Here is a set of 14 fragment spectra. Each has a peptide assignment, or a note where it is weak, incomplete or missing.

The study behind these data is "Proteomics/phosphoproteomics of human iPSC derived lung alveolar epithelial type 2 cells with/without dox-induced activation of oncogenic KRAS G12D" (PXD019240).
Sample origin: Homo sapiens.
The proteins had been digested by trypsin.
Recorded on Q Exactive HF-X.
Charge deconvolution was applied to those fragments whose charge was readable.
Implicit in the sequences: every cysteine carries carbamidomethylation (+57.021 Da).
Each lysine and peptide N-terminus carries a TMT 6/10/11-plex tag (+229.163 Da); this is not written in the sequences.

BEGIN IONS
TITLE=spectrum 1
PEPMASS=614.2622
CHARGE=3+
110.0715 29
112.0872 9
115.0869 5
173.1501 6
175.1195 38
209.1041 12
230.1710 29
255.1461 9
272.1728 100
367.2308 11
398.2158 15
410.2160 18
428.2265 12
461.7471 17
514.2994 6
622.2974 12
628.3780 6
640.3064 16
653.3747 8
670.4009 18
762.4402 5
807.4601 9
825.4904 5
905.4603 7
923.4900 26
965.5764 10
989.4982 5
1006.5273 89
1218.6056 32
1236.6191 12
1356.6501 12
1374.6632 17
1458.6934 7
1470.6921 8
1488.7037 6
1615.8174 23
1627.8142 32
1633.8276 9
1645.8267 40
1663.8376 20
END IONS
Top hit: HFRHDT(ph)PDSS(ph)PR - 90% / HFRHDT(ph)PDS(ph)SPR - 5%
Molecular formula: C69[13C]4H112N23[15N]O28P2; Mass error: -0.5 ppm
Peak labels for the first candidate:
272.1728  y2
175.1195  y1
230.1710  intact tag
110.0715  Imm-H
670.4009  b3
461.7471  b5^2
640.3064  y6-H3PO4
428.2265  y4-H3PO4
367.2308  b1
112.0872  Imm-R-NH3
255.1461  y2-NH3
807.4601  b4
653.3747  b3-NH3
905.4603  b5-NH3
514.2994  b2

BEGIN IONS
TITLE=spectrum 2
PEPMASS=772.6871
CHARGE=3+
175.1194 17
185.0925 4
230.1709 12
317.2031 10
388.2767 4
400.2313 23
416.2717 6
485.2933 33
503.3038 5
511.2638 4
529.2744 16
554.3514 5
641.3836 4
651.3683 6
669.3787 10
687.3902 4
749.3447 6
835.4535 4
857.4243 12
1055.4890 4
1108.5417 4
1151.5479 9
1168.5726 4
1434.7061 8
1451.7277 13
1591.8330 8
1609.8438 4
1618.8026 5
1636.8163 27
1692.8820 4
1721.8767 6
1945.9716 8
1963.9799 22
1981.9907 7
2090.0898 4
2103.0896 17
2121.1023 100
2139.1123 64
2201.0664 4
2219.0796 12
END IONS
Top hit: SVSPS(ph)PSVLS(ph)EGRDEPQR - 65% / SVSPS(ph)PS(ph)VLSEGRDEPQR - 15% / SVSPSPS(ph)VLS(ph)EGRDEPQR - 10% / SVS(ph)PSPSVLS(ph)EGRDEPQR - 10%
Peak labels for the first candidate:
485.2933  b3-H2O
400.2313  y3
175.1194  y1
529.2744  y4
1451.7277  y13-H3PO4
857.4243  y7
230.1709  intact tag
317.2031  b1
669.3787  b5-H3PO4
416.2717  b2
749.3447  b5-H2O
503.3038  b3
1168.5726  y10-H3PO4
388.2767  a2
1055.4890  y9-H3PO4
511.2638  y4-H2O

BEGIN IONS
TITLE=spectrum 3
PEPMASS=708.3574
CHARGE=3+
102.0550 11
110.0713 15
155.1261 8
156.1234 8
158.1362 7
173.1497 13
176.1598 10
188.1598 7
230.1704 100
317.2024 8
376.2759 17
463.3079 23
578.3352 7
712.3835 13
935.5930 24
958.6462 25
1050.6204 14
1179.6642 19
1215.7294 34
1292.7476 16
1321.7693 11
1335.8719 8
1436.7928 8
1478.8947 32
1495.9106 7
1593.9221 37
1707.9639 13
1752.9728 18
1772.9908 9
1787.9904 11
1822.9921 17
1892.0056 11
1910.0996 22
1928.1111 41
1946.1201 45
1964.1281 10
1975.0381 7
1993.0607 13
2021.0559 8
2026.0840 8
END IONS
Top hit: SLS(ph)GSS(ph)PCPKQK - 40% / SLSGS(ph)S(ph)PCPKQK - 40% / SLS(ph)GS(ph)SPCPKQK - 5%
Peak labels for the first candidate:
230.1704  intact tag
1215.7294  y6
958.6462  y4
376.2759  y1
317.2024  b1

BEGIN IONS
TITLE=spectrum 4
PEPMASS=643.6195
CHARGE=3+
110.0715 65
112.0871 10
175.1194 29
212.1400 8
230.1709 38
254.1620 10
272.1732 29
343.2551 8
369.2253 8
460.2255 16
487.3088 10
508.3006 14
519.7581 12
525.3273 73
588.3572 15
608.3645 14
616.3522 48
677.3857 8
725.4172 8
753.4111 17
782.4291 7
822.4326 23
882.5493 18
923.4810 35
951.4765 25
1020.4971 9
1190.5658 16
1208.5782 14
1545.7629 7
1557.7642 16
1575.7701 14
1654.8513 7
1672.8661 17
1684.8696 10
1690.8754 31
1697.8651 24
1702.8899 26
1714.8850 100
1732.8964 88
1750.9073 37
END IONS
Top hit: LSGEHS(ph)ESST(ph)PRPR - 70% / LSGEHSES(ph)ST(ph)PRPR - 20% / LSGEHSESS(ph)T(ph)PRPR - 10%
Peak labels for the first candidate:
525.3273  y4
110.0715  Imm-H
616.3522  b4
230.1709  intact tag
175.1194  y1
272.1732  y2
951.4765  b7-H3PO4
822.4326  b6-H3PO4
753.4111  b5
588.3572  a4
608.3645  y5-H3PO4
508.3006  y4-NH3
519.7581  b8-H3PO4^2
254.1620  y2-H2O
487.3088  b3
112.0871  Imm-R-NH3
343.2551  b1
725.4172  a5
782.4291  y7-H3PO4

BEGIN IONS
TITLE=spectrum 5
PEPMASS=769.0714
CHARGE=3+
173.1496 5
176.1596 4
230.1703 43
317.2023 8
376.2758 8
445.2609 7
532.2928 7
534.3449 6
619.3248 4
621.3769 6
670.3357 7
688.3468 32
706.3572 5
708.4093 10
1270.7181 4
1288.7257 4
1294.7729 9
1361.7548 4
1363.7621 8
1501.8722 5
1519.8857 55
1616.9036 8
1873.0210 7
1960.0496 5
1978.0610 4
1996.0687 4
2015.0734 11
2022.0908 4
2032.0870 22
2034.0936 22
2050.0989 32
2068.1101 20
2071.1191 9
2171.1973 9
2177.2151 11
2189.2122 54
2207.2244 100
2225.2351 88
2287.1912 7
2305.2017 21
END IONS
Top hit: SQSSSPQKQT(ph)SSGTK - 60% / SQSSS(ph)PQKQTSSGTK - 35%
Peak labels for the first candidate:
230.1703  intact tag
688.3468  b5-H2O
2305.2017  precursor
708.4093  y5
317.2023  b1
376.2758  y1
445.2609  b2
532.2928  b3
621.3769  y4
534.3449  y3
1501.8722  y10-H3PO4
706.3572  b5
1270.7181  b8-H2O
1288.7257  b8
619.3248  b4

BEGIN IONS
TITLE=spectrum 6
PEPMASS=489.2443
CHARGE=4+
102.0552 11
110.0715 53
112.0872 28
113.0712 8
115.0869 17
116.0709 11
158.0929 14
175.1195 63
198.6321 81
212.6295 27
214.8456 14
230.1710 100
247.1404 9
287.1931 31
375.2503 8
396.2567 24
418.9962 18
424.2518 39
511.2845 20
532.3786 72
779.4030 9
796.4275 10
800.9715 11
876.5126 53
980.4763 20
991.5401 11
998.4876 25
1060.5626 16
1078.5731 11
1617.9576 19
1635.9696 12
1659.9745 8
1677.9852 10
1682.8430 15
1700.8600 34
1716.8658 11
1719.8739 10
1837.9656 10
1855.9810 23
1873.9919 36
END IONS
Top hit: GHSERS(ph)DTNEKR - 80% / GHS(ph)ERSDTNEKR - 15%
Peak labels for the first candidate:
230.1710  intact tag
532.3786  y2
175.1195  y1
110.0715  Imm-H
876.5126  y5
424.2518  b2
287.1931  b1
112.0872  Imm-R-NH3
212.6295  b2^2
396.2567  a2
980.4763  b7-H3PO4
511.2845  b3
1060.5626  y7-H3PO4
158.0929  y1-NH3
102.0552  Imm-E
991.5401  y6
796.4275  b5
247.1404  b3-H2O^2
779.4030  b5-NH3

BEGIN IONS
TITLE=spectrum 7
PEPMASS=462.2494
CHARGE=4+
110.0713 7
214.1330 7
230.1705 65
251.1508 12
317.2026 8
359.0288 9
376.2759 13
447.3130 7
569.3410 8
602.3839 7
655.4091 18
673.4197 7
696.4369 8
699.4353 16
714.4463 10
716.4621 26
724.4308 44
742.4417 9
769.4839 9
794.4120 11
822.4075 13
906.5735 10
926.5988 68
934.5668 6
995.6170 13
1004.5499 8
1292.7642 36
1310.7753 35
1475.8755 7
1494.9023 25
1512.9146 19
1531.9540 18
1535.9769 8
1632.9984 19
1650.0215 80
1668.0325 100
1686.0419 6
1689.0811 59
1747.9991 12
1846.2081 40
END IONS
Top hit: SLS(ph)RS(ph)PLPSRK - 90% / S(ph)LSRS(ph)PLPSRK - 10%
Molecular formula: C68[13C]8H136N20[15N]2O26P2; Mass error: +0.2 ppm
Peak labels for the first candidate:
926.5988  y6
230.1705  intact tag
716.4621  y4
655.4091  b4-H3PO4
699.4353  y4-NH3
376.2759  y1
822.4075  b5-H3PO4
995.6170  y7-H3PO4
317.2026  b1
602.3839  y3-NH3

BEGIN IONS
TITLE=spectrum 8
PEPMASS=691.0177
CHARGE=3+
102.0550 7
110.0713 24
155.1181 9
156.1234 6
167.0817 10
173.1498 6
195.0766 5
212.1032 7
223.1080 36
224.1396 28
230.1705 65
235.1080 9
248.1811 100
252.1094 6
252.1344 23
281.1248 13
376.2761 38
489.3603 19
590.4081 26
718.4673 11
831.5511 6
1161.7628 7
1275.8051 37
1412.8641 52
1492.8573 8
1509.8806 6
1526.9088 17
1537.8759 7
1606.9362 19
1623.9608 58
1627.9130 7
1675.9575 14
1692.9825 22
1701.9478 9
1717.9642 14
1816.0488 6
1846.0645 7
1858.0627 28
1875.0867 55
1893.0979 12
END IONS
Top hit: SLS(ph)PNHNT(ph)LQTLK - 65% / S(ph)LS(ph)PNHNTLQTLK - 20%
Peak labels for the first candidate:
230.1705  intact tag
376.2761  y1
590.4081  y3
110.0713  Imm-H
489.3603  y2
718.4673  y4
831.5511  y5

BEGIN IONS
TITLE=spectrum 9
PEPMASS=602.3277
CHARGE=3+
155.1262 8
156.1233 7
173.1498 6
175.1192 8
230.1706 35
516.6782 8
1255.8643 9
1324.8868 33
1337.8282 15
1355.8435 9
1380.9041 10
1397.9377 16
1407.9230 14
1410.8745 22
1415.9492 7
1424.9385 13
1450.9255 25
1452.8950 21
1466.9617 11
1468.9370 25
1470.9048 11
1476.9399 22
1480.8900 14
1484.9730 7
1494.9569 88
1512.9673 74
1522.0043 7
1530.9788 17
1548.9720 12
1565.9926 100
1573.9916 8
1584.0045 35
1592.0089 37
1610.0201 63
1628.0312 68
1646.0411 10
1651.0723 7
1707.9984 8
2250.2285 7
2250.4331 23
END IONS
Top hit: KKRPGS(ph)TS(ph)P - 40% / KKRPGST(ph)S(ph)P - 20%
Peak labels for the first candidate:
230.1706  intact tag
1424.9385  b7-H3PO4

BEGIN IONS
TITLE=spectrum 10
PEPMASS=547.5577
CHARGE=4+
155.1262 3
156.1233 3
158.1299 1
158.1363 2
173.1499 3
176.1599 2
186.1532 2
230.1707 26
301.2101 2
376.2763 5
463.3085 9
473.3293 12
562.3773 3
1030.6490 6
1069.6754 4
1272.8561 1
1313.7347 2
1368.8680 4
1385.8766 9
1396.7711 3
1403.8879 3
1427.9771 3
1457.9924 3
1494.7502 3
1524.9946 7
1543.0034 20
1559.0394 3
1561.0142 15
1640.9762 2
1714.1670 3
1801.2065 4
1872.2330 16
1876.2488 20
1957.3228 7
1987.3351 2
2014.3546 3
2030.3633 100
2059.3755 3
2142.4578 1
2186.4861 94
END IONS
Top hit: RKSS(ph)ENNGTLVSK - 40% / RKS(ph)SENNGTLVSK - 25% / RKSSENNGT(ph)LVSK - 25%
Peak labels for the first candidate:
230.1707  intact tag
463.3085  y2
376.2763  y1
562.3773  y3
1494.7502  b9-H2O
1313.7347  b8-H3PO4

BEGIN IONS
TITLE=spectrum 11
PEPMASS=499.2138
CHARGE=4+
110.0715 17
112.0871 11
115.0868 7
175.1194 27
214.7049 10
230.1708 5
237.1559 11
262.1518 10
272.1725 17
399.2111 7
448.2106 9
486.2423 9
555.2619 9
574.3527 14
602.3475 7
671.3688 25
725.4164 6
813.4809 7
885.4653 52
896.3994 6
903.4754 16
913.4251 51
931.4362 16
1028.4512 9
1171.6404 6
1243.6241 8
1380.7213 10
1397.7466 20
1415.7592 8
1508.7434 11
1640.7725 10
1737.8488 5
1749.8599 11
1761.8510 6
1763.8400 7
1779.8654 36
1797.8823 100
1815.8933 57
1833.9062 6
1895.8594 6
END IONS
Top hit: SRES(ph)VDSRDS(ph)SHSR - 80% / SRES(ph)VDS(ph)RDSSHSR - 10% / SRES(ph)VDSRDSS(ph)HSR - 5%
Peak labels for the first candidate:
885.4653  b6-H3PO4
913.4251  y8-H3PO4
175.1194  y1
671.3688  b4-H3PO4
110.0715  Imm-H
574.3527  a3
237.1559  b2^2
112.0871  Imm-R-NH3
262.1518  y2
1028.4512  y9-H3PO4
486.2423  y4
555.2619  y5-H3PO4
1243.6241  b9-H3PO4
399.2111  y3
602.3475  b3
230.1708  intact tag

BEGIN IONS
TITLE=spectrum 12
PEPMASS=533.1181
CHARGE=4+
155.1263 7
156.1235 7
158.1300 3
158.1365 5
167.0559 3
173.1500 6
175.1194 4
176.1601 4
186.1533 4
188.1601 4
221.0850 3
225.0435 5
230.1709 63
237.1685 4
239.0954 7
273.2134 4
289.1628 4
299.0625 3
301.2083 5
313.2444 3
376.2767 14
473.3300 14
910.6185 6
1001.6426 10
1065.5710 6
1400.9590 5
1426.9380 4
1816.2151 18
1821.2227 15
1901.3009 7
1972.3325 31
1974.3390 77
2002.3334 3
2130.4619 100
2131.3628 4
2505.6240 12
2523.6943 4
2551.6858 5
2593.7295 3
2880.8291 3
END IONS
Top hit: AAKPKAAKAK - 70% / AAKPKKAAAK - 20%
Peak labels for the first candidate:
230.1709  intact tag
376.2767  y1
1400.9590  y7
301.2083  b1
273.2134  a1

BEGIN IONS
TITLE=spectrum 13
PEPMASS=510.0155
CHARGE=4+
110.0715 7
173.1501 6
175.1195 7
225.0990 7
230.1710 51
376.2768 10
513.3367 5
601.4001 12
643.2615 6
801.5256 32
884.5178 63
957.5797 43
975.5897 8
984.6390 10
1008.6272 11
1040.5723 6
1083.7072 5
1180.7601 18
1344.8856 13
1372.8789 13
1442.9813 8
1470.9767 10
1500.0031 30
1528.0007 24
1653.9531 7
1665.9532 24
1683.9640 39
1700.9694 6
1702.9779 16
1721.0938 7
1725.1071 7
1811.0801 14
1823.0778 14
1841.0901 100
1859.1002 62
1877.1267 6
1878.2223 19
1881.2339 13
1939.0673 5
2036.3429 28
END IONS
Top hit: VKDSS(ph)PGEKS(ph)R - 65% / VKDS(ph)SPGEKS(ph)R - 25%
Peak labels for the first candidate:
884.5178  y6-H3PO4
230.1710  intact tag
957.5797  b5-H3PO4
801.5256  b3
601.4001  y3-H3PO4
175.1195  y1

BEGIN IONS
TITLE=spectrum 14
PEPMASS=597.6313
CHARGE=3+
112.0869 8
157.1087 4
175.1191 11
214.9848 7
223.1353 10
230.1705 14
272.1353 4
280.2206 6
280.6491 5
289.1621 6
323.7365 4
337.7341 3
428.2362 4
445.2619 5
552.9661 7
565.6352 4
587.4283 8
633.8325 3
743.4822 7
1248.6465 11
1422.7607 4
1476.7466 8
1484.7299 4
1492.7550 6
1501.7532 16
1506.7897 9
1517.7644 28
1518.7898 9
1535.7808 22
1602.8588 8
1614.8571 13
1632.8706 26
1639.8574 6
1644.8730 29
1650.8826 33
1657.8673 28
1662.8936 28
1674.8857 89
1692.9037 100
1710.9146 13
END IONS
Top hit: KSS(ph)SSSEDRNR - 30% / KSSSS(ph)SEDRNR - 25% / KSSSSS(ph)EDRNR - 20% / KSSS(ph)SSEDRNR - 15%
Peak labels for the first candidate:
230.1705  intact tag
175.1191  y1
1248.6465  b8-H3PO4
223.1353  y3^2
1518.7898  b10-H3PO4
112.0869  Imm-R-NH3
587.4283  b1
743.4822  b3-H3PO4
289.1621  y2
445.2619  y3
280.6491  y4^2
428.2362  y3-NH3
272.1353  y2-NH3
157.1087  y1-H2O
337.7341  b2^2